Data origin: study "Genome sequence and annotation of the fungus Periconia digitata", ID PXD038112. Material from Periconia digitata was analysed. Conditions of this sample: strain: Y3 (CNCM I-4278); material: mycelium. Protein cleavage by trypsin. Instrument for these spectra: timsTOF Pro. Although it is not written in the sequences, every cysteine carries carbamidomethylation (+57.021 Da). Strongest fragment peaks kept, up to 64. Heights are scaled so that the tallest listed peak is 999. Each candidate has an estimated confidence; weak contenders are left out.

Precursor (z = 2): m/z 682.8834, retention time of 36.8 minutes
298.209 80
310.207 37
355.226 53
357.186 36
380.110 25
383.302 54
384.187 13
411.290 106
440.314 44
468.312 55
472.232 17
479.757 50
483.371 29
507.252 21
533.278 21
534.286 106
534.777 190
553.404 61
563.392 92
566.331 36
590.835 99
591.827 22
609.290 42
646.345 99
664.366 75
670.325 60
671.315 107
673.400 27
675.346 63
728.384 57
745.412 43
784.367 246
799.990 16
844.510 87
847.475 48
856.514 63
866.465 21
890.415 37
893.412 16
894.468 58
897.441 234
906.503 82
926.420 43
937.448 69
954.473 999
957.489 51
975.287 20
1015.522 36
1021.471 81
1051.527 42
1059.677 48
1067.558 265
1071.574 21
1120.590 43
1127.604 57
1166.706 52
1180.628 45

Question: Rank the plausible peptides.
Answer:
  ALLIGINYFGQR - confident

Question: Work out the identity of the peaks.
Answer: y5 (670.325) | y6 (784.367) | y7 (897.441) | y8 (954.473) | y9 (1067.558) | y9++ (534.286) | y10 (1180.628) | y10++ (590.835) | b3 (298.209) | b4 (411.290) | b5 (468.312) | y8-NH3 (937.448) | b6-H2O (563.392)

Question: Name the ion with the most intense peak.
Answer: Peak m/z 954.473 -> y8: the last 8 residues (GINYFGQR), charge 1+.